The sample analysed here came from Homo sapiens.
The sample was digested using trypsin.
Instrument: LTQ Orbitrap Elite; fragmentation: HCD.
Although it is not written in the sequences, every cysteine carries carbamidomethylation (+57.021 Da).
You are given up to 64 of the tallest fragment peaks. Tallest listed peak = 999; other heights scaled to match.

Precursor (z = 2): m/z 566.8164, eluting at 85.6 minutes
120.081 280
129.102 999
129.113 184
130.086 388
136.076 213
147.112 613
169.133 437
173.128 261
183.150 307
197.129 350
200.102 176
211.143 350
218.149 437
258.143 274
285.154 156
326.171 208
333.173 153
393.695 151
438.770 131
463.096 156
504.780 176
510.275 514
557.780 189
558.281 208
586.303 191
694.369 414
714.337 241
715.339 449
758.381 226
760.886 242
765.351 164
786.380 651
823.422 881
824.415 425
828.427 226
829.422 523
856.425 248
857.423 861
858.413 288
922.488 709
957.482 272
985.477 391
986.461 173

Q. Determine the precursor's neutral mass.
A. The m/z less the proton mass (1.00728), all multiplied by 2, is 1131.618 Da.

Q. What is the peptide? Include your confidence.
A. LPVEFTIDAK, probability 99%

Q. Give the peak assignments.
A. 120.08: Imm-F, 129.10: y1-H2O, 130.09: y1-NH3, 147.11: y1, 183.15: a2, 211.14: b2, 218.15: y2, 326.17: internal-PVE, 333.17: y3, 510.28: y9++, 694.37: y6, 823.42: y7, 922.49: y8